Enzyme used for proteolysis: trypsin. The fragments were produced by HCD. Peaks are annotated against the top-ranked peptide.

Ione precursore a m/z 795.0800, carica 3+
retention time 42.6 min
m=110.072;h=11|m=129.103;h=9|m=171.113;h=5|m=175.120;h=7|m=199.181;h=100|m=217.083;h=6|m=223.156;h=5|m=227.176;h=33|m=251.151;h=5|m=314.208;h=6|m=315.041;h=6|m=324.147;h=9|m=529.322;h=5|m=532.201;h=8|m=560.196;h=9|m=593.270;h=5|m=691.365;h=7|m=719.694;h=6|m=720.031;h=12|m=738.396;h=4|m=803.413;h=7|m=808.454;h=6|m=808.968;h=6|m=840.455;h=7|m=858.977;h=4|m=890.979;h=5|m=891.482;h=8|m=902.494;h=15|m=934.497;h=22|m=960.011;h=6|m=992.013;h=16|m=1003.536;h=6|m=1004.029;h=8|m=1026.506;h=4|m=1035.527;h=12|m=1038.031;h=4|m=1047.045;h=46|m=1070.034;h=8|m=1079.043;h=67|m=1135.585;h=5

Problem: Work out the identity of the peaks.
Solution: y1 (175.12); y4 (529.32); y14^2 (840.46); y15^2 (890.98); y16^2 (934.50); y17^2 (992.01); y18^2 (1035.53); y19^2 (1079.04); y19^3 (719.69); y20^2 (1135.59); b2 (227.18); b3 (314.21); y14-CH4SO^2 (808.45); y15-CH4SO^2 (858.98); y16-CH4SO^2 (902.49); y17-CH4SO^2 (960.01); y19-CH4SO^2 (1047.05); y19-H2O^2 (1070.03); a2 (199.18); int(LH-CO) (223.16); int(LH) (251.15); immonium H (110.07); y19^3 iso1 (720.03); y15^2 iso1 (891.48)

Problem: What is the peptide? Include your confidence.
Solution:
- IISSDSTGQLHLLM[Oxidation]VNETRPR, high, 90%